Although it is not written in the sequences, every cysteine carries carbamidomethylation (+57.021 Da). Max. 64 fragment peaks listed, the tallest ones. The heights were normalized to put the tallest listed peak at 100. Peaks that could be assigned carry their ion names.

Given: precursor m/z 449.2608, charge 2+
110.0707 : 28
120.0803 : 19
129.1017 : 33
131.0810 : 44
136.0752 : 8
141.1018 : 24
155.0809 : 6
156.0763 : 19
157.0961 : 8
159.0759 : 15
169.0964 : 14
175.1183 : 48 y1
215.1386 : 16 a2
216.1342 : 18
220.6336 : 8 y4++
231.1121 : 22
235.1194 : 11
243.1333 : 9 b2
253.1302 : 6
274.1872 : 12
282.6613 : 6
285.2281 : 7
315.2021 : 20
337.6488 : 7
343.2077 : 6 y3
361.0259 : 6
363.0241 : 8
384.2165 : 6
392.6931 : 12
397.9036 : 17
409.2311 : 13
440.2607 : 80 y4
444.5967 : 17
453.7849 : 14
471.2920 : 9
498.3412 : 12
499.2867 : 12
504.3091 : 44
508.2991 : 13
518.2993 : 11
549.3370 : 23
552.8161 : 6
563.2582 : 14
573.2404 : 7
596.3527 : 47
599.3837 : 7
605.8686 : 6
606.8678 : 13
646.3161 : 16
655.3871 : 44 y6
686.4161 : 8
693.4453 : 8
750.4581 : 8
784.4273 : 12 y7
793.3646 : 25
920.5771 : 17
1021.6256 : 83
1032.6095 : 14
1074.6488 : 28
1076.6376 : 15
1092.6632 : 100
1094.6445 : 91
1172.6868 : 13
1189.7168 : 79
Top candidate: LESKPPAR
Match probability: 95%
Formula: C39H68N12O12 | Calculated mass: 896.5080 Da | Mass error: -1.0 ppm | Backbone bonds with an ion: 5 of 7 | Neutral mass: 896.507 Da | Stretches of unproven order: S3-K4, P6-A7

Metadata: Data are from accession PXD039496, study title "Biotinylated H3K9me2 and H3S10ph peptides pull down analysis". The origin of the sample is Mus musculus. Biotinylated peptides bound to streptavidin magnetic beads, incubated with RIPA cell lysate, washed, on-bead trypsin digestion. Experimental condition: strain: EGFP-SSC cell line; material: spermatogonial stem cell lysate; treatment: H3S10ph peptide bait; time: 48 h differentiation co-culture; extract: biotin-streptavidin peptide pull-down, on-bead digest. Digested with trypsin. Data acquired on Orbitrap Fusion Lumos. Where isotope peaks gave a fragment's charge, it was converted to its singly charged m/z.